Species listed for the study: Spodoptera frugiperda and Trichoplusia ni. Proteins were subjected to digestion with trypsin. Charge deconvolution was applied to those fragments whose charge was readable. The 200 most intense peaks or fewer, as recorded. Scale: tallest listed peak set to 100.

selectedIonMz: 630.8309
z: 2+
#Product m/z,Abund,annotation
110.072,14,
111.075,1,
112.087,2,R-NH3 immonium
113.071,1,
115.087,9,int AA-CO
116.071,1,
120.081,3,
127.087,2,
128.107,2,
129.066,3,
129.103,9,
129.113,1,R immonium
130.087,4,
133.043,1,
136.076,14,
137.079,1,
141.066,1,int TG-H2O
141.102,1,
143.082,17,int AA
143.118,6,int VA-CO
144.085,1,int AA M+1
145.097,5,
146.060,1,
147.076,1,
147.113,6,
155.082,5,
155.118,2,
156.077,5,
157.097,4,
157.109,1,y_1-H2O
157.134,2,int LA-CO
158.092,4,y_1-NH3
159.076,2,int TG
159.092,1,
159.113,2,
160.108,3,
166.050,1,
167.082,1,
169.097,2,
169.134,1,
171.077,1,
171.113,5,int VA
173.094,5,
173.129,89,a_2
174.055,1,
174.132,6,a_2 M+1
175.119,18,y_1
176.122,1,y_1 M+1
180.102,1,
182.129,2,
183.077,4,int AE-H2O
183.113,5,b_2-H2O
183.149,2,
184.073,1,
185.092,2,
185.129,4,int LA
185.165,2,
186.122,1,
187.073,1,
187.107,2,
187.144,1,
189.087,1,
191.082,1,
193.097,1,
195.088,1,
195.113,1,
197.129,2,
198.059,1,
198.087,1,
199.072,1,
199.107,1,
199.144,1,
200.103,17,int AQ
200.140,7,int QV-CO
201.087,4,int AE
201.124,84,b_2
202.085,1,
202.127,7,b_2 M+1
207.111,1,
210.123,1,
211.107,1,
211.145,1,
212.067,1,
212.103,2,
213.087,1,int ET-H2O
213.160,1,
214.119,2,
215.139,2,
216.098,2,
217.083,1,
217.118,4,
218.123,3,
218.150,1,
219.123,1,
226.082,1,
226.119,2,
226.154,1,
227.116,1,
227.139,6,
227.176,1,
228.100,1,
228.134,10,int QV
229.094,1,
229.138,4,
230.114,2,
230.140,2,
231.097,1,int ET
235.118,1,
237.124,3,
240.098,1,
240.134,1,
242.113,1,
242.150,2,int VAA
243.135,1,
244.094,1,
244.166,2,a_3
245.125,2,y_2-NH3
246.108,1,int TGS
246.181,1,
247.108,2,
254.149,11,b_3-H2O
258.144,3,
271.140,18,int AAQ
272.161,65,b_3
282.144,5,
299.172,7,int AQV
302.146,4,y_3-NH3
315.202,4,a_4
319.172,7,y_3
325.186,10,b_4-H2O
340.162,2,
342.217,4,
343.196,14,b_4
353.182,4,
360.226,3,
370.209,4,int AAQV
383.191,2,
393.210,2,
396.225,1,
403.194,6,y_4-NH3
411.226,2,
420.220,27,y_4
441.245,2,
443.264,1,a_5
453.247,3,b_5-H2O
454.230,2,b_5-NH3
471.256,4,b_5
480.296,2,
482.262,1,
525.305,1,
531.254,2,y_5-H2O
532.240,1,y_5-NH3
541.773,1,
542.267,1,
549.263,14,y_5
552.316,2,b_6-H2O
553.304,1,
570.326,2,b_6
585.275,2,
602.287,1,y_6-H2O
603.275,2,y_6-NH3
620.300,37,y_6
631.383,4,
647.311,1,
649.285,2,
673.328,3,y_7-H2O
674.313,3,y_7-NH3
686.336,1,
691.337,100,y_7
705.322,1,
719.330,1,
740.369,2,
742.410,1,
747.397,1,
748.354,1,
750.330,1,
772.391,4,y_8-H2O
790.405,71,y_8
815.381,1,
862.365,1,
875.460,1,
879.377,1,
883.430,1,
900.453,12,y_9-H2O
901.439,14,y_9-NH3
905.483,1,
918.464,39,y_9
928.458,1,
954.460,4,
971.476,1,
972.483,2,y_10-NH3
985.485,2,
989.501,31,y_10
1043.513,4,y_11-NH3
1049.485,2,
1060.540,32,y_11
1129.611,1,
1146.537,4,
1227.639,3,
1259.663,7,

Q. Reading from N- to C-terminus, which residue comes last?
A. R = arginine.

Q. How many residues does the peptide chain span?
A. 13 residues long.

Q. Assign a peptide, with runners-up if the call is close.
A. SLAAQVAAETGSR (confidence 99%)